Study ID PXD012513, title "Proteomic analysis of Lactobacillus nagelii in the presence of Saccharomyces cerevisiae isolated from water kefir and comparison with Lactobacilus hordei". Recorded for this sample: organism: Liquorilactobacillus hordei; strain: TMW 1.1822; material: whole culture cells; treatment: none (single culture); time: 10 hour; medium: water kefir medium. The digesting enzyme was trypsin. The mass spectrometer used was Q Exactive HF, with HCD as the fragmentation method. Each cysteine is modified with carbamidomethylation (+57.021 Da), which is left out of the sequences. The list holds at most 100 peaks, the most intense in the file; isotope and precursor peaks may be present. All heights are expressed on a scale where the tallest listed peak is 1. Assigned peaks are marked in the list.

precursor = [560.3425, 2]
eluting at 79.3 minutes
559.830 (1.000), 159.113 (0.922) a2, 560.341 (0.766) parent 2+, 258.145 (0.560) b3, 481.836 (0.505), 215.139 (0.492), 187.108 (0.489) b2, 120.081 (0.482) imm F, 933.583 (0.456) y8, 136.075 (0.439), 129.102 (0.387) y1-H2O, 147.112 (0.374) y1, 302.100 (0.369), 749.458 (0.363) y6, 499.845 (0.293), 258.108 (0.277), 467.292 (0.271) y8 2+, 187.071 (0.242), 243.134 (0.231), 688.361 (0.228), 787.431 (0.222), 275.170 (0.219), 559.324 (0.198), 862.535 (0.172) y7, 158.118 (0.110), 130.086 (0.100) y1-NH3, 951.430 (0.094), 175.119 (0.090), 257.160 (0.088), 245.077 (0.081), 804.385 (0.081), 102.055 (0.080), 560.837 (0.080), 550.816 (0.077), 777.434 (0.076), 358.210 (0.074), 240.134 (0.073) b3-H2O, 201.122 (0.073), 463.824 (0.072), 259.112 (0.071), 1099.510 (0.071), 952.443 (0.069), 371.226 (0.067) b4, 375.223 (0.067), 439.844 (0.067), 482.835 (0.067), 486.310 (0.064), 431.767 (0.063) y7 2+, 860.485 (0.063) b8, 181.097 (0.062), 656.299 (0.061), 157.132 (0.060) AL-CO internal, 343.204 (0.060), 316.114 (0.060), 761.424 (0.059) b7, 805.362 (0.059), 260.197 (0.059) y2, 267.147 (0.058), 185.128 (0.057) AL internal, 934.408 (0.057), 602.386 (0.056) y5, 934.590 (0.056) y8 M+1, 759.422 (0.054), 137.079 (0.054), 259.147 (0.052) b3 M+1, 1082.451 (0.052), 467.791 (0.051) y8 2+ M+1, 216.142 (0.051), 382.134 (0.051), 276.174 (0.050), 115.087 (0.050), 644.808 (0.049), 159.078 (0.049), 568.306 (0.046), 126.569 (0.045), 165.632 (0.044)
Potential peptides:
* SVALFKDVLK, 0.99
Modifications: none
Elemental formula: C53H90N12O14
Backbone bonds with an ion: 7 of 9
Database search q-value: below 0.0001
Species: Liquorilactobacillus hordei
Residues the ladder does not order: S1-V2, K6-D7